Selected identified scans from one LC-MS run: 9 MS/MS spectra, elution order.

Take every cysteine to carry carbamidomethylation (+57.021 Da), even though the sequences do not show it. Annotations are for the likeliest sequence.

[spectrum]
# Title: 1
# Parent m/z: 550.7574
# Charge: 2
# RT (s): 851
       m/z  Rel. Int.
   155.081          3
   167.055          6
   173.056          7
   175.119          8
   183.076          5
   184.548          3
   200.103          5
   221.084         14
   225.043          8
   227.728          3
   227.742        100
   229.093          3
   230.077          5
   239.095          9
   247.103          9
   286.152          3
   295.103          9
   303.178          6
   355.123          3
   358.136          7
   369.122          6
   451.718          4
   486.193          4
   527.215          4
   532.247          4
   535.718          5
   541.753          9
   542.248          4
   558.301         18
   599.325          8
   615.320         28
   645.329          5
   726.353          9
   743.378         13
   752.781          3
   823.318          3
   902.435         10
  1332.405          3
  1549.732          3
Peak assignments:
| m/z | ion |
|---|---|
| 175.119 | y1 +R |
| 303.178 | y3 +GA |
| 558.301 | y6 +PGT |
| 615.320 | y7 +G |
| 743.378 | y8 +Q |
| 173.056 | b2 +DG |
| 230.077 | b3 +G |
| 358.136 | b4 +Q |
| 486.193 | b5 +Q |
| 286.152 | y3-NH3 |
| 726.353 | y8-NH3 |
| 541.753 | parent-H2O²⁺ |
| 542.248 | parent-NH3²⁺ |
Top hit: DGGQQGPGTGAR, 0.99
Calculated mass: 1099.5006 Da | Precursor error: -0.4 ppm | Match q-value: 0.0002

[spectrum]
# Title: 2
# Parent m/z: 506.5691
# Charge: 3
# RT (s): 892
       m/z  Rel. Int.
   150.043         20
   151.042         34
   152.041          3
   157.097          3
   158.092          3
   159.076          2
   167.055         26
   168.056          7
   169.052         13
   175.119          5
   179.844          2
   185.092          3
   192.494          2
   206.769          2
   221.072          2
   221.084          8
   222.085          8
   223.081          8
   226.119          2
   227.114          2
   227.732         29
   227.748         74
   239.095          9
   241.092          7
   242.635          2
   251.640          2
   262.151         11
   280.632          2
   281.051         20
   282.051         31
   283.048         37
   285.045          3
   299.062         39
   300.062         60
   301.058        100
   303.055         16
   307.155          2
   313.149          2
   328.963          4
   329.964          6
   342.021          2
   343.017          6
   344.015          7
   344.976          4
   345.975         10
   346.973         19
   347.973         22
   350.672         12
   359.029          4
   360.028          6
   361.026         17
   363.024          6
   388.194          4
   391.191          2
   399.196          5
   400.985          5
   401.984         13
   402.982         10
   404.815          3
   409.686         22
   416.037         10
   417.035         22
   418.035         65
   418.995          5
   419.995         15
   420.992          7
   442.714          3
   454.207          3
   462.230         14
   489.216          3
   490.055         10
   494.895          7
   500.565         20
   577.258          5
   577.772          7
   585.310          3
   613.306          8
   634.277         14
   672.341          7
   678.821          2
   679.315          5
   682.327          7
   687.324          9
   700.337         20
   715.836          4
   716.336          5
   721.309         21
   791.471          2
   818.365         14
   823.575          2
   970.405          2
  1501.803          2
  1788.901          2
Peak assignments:
| m/z | ion |
|---|---|
| 175.119 | y1 +R |
| 262.151 | y2 +S |
| 391.191 | y3 +E |
| 462.230 | y4 +A |
| 577.258 | y5 +D |
| 634.277 | y6 +G |
| 721.309 | y7 +S |
| 818.365 | y8 +P |
| 409.686 | y8²⁺ |
| 687.324 | y13²⁺ |
| 715.836 | y14²⁺ +G |
| 388.194 | b4 |
| 613.306 | b6 +PQ |
| 307.155 | b6²⁺ |
| 700.337 | b7 +S |
| 350.672 | b7²⁺ |
| 399.196 | b8²⁺ +P |
| 442.714 | b9²⁺ +S |
| 158.092 | y1-NH3 |
| 682.327 | b7-H2O |
| 585.310 | a6 |
| 672.341 | a7 |
| 500.565 | parent-H2O³⁺ |
| 716.336 | y14²⁺ M+1 |
Top hit: SGSRPQSPSGDAESR, 0.99
Calculated mass: 1516.6866 Da | Precursor error: -0.8 ppm | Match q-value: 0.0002

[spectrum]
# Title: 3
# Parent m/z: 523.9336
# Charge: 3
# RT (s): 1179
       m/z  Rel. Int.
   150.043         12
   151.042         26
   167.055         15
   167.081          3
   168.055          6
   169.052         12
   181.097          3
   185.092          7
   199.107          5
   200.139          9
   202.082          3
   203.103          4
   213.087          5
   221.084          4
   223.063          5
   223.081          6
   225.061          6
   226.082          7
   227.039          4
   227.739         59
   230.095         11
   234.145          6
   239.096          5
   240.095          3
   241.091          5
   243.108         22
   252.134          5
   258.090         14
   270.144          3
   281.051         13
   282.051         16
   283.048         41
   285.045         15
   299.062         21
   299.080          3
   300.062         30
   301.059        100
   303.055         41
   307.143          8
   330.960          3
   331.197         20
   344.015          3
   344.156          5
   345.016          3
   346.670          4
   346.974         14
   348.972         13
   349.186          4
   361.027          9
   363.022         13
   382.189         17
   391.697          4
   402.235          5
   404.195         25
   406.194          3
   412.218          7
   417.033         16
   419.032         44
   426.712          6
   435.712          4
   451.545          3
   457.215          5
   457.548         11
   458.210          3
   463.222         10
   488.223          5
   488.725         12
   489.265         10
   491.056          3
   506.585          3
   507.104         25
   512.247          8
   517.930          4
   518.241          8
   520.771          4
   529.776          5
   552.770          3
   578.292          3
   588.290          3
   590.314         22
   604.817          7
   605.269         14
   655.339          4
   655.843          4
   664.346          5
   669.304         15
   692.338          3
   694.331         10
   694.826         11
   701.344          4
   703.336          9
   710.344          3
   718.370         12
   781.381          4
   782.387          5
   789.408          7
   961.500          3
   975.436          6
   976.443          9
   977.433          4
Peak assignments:
| m/z | ion |
|---|---|
| 234.145 | y2 +SK |
| 331.197 | y3 +P |
| 402.235 | y4 +A |
| 489.265 | y5 +S |
| 590.314 | y6 +T |
| 718.370 | y7 +Q |
| 789.408 | y8 +A |
| 961.500 | y10 +TA |
| 529.776 | y11²⁺ +P |
| 664.346 | y14²⁺ +TPA |
| 243.108 | b2 +NQ |
| 344.156 | b3 +T |
| 512.247 | b5 +PA |
| 710.344 | b7 +PT |
| 781.381 | b8 +A |
| 701.344 | y7-NH3 |
| 520.771 | y11-H2O²⁺ |
| 604.817 | y13-H2O²⁺ |
| 655.339 | y14-H2O²⁺ |
| 226.082 | b2-NH3 |
| 692.338 | b7-H2O |
| 517.930 | parent-H2O³⁺ |
| 655.843 | y14-H2O²⁺ M+1 |
Top hit: NQTPAPTAAQTSAPSK, 0.99
Calculated mass: 1568.7794 Da | Precursor error: -0.3 ppm | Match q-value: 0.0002

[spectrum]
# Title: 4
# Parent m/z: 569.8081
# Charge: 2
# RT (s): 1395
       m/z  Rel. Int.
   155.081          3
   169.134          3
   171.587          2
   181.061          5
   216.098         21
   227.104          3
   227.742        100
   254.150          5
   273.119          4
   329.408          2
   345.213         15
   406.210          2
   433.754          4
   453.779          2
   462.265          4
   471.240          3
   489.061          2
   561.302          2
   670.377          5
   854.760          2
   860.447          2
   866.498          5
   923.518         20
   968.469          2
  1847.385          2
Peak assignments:
| m/z | ion |
|---|---|
| 345.213 | y3 +PTK |
| 670.377 | y6 +VPE |
| 866.498 | y8 +PV |
| 433.754 | y8²⁺ |
| 923.518 | y9 +G |
| 462.265 | y9²⁺ |
| 216.098 | b2 +SQ |
| 273.119 | b3 +G |
| 254.150 | internal-GPV |
Top hit: SQGPVVPEPTK, 0.90
Calculated mass: 1137.6030 Da | Precursor error: -1.2 ppm | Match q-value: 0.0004

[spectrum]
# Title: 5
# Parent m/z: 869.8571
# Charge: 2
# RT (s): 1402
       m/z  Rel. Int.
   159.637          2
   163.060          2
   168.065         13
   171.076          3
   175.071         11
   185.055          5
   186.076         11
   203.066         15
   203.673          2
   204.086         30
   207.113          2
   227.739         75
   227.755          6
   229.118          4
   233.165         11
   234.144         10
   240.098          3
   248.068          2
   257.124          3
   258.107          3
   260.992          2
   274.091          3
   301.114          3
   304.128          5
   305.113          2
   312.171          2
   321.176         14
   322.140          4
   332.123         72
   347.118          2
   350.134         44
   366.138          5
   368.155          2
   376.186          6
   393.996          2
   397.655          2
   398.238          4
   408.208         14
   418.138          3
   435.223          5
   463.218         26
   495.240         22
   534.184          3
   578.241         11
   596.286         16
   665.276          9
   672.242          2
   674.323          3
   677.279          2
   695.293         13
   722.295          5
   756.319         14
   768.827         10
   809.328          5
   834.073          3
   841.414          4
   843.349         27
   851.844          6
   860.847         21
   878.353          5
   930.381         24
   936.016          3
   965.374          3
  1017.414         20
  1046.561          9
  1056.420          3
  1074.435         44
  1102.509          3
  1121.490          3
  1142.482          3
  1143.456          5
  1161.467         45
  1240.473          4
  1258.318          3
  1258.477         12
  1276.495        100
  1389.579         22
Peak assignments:
| m/z | ion |
|---|---|
| 234.144 | y2 +SK |
| 321.176 | y3 +S |
| 408.208 | y4 +S |
| 495.240 | y5 +S |
| 596.286 | y6 +T |
| 756.319 | y7 +C |
| 843.349 | y8 +S |
| 930.381 | y9 +S |
| 1017.414 | y10 +S |
| 1074.435 | y11 +G |
| 1161.467 | y12 +S |
| 1276.495 | y13 +D |
| 1389.579 | y14 +I |
| 695.293 | y14²⁺ |
| 768.827 | y15²⁺ +F |
| 203.066 | b2 +DS |
| 350.134 | b3 +F |
| 463.218 | b4 +I |
| 578.241 | b5 +D |
| 665.276 | b6 +S |
| 722.295 | b7 +G |
| 809.328 | b8 +S |
| 1056.420 | y11-H2O |
| 1143.456 | y12-H2O |
| 1258.477 | y13-H2O |
| 185.055 | b2-H2O |
| 332.123 | b3-H2O |
| 878.353 | b9-H2O |
| 965.374 | b10-H2O |
| 175.071 | a2 |
| 322.140 | a3 |
| 435.223 | a4 |
| 860.847 | parent-H2O²⁺ |
| 229.118 | internal-ID |
| 248.068 | internal-SC |
| 347.118 | internal-DSGS |
| 376.186 | internal-FID |
Top hit: DSFIDSGSSSCTSSSSK, 0.99
Calculated mass: 1737.6999 Da | Precursor error: -0.2 ppm | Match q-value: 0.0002

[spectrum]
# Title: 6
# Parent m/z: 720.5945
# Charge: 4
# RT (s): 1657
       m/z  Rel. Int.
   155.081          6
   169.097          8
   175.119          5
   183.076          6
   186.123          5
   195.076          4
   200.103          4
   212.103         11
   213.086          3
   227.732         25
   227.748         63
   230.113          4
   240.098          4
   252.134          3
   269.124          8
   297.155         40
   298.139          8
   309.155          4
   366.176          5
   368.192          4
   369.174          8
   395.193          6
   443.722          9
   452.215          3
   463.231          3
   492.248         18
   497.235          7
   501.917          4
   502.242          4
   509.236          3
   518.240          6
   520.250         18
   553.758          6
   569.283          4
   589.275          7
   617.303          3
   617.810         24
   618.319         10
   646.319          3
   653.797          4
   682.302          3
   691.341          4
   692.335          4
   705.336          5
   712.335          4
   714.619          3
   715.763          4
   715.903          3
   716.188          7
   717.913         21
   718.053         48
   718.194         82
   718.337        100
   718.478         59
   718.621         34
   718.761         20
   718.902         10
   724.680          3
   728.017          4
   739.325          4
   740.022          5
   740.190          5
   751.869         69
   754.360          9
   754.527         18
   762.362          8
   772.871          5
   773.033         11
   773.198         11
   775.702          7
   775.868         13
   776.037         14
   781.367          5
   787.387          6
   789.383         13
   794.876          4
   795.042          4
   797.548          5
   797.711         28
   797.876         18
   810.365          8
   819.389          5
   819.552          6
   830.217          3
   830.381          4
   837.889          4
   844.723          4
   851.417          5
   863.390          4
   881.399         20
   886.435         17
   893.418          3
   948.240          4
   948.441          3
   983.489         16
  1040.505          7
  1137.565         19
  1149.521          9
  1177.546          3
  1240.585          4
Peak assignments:
| m/z | ion |
|---|---|
| 175.119 | y1 +R |
| 692.335 | y6 |
| 789.383 | y7 +P |
| 395.193 | y7²⁺ |
| 886.435 | y8 +P |
| 443.722 | y8²⁺ |
| 983.489 | y9 +P |
| 492.248 | y9²⁺ |
| 1040.505 | y10 +G |
| 1137.565 | y11 +P |
| 569.283 | y11²⁺ |
| 617.810 | y12²⁺ +P |
| 646.319 | y13²⁺ +G |
| 751.869 | y16²⁺ +PGG |
| 787.387 | y17²⁺ +A |
| 851.417 | y19²⁺ +GA |
| 298.139 | b3 +[Acetyl]-SAP |
| 369.174 | b4 +A |
| 497.235 | b5 +Q |
| 691.341 | b7 +PP |
| 948.441 | b10 +AEG |
| 183.076 | b2-H2O |
| 200.103 | internal-GAA |
| 212.103 | internal-PGG |
| 252.134 | internal-GPP |
| 269.124 | internal-PGGG |
| 297.155 | internal-PAQ |
| 309.155 | internal-PPN |
| 366.176 | internal-PGGGP |
| 368.192 | internal-APAQ |
| 452.215 | internal-PPAEG |
| 463.231 | internal-PGGGPP |
Top hit: [Acetyl]-SAPAQPPAEGTEGAAPGGGPPGPPPNTTSNR, 0.99
Calculated mass: 2878.3482 Da | Precursor error: +0.2 ppm | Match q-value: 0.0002

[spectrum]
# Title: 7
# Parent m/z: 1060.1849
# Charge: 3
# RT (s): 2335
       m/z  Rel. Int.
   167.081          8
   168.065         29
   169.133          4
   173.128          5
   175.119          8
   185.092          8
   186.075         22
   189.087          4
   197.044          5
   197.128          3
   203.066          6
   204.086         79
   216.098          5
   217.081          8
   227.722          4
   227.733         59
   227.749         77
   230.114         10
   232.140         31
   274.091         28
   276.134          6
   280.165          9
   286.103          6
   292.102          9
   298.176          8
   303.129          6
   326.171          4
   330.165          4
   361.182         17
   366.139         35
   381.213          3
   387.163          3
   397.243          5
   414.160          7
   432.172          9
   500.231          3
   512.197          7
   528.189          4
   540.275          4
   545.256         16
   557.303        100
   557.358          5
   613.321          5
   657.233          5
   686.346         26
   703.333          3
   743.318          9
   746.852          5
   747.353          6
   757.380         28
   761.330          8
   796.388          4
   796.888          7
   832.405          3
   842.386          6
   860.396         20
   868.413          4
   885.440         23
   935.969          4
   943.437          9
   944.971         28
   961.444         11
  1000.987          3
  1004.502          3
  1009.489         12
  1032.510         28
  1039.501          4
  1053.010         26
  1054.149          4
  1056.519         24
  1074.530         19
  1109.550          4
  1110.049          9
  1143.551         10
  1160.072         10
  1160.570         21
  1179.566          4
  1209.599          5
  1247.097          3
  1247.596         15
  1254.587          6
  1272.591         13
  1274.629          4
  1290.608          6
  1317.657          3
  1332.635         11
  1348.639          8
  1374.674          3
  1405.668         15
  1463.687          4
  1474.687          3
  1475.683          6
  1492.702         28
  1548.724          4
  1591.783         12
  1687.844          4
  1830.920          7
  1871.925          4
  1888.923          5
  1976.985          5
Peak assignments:
| m/z | ion |
|---|---|
| 175.119 | y1 +R |
| 232.140 | y2 +G |
| 361.182 | y3 +E |
| 557.303 | y5 +PV |
| 686.346 | y6 +E |
| 757.380 | y7 +A |
| 885.440 | y8 +Q |
| 1032.510 | y9 +F |
| 1160.570 | y10 +Q |
| 1247.596 | y11 +S |
| 1348.639 | y12 +T |
| 1405.668 | y13 +G |
| 703.333 | y13²⁺ |
| 1492.702 | y14 +S |
| 746.852 | y14²⁺ |
| 1591.783 | y15 +V |
| 796.388 | y15²⁺ |
| 1888.923 | y18 +PSI |
| 944.971 | y18²⁺ |
| 1009.489 | y19²⁺ +E |
| 1053.010 | y20²⁺ +S |
| 1109.550 | y21²⁺ +L |
| 1160.072 | y22²⁺ +T |
| 1209.599 | y23²⁺ +V |
| 1317.657 | y25²⁺ +SE |
| 203.066 | b2 +SD |
| 432.172 | b4 +TQ |
| 545.256 | b5 +L |
| 761.330 | b7 +SE |
| 860.396 | b8 +V |
| 961.444 | b9 +T |
| 1074.530 | b10 +L |
| 1290.608 | b12 +SE |
| 1474.687 | b14 +PS |
| 540.275 | y5-NH3 |
| 868.413 | y8-NH3 |
| 1475.683 | y14-NH3 |
| 1687.844 | y16-NH3 |
| 1871.925 | y18-NH3 |
| 935.969 | y18-H2O²⁺ |
| 1000.987 | y19-NH3²⁺ |
| 286.103 | b3-H2O |
| 414.160 | b4-H2O |
| 743.318 | b7-H2O |
| 842.386 | b8-H2O |
| 943.437 | b9-H2O |
| 1056.519 | b10-H2O |
| 1143.551 | b11-H2O |
| 1272.591 | b12-H2O |
| 832.405 | a8 |
| 167.081 | internal-PS-H2O |
| 169.133 | internal-PV-CO |
| 185.092 | internal-PS |
| 189.087 | internal-TS |
| 197.128 | internal-PV |
| 216.098 | internal-SQ |
| 217.081 | internal-DT |
| 230.114 | internal-TQ |
| 276.134 | internal-QF |
| 280.165 | internal-PSI-H2O |
| 298.176 | internal-PSI |
| 326.171 | internal-EPV |
| 330.165 | internal-LSE |
| 397.243 | internal-PSIV |
| 747.353 | y14²⁺ M+1 |
| 796.888 | y15²⁺ M+1 |
| 1110.049 | y21²⁺ M+1 |
Top hit: SDTQLSEVTLSEPSIVSGTSQFQAEPVEGR, 0.99
Calculated mass: 3177.5313 Da | Precursor error: +0.5 ppm | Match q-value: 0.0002

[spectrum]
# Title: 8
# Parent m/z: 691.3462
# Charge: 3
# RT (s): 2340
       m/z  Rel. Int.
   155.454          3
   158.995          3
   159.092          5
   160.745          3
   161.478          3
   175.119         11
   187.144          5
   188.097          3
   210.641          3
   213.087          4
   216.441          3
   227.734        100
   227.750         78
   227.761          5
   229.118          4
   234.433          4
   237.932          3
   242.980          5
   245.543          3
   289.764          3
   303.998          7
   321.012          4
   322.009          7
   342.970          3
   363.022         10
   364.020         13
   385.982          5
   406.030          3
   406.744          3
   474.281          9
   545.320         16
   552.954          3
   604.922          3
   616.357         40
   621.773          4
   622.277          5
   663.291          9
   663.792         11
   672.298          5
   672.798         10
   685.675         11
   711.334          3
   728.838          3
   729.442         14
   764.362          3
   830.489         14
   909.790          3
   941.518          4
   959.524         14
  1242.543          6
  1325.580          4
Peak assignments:
| m/z | ion |
|---|---|
| 175.119 | y1 +R |
| 474.281 | y3 +WL |
| 545.320 | y4 +A |
| 616.357 | y5 +A |
| 729.442 | y6 +I |
| 830.489 | y7 +T |
| 959.524 | y8 +E |
| 1242.543 | b11 |
| 621.773 | b11²⁺ |
| 672.298 | b12²⁺ +T |
| 728.838 | b13²⁺ +I |
| 764.362 | b14²⁺ +A |
| 406.744 | y7-H2O²⁺ |
| 941.518 | y8-H2O |
| 1325.580 | b12-H2O |
| 663.291 | b12-H2O²⁺ |
| 685.675 | parent-NH3³⁺ |
| 159.092 | W immonium |
| 622.277 | b11²⁺ M+1 |
| 663.792 | b12-H2O²⁺ M+1 |
Top hit: ESTIHTQGCVETIAAWLR, 0.90
Calculated mass: 2071.0157 Da | Precursor error: +0.5 ppm | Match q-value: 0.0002

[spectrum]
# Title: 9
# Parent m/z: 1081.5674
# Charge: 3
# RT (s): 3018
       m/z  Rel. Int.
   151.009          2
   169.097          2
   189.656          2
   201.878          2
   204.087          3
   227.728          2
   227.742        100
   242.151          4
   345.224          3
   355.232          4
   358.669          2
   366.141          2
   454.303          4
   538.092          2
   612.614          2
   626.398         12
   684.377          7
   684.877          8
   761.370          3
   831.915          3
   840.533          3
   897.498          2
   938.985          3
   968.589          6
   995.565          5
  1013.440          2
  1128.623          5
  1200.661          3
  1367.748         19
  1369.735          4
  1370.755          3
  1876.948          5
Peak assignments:
| m/z | ion |
|---|---|
| 345.224 | y3 +GLR |
| 626.398 | y6 +PAL |
| 840.533 | y8 +TL |
| 968.589 | y10 +GA |
| 1128.623 | y11 +C |
| 1367.748 | y14 +PAA |
| 684.377 | y14²⁺ |
| 242.151 | b3 +AAV |
| 355.232 | b4 +L |
| 454.303 | b5 +V |
| 995.565 | b9 |
| 684.877 | y14²⁺ M+1 |
Top hit: AAVLVQQWVSYADTELTPAACGATLPALGLR, 0.90
Calculated mass: 3241.6805 Da | Precursor error: -0.1 ppm | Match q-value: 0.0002

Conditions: The sample was digested using trypsin. Precursor fragmentation: HCD.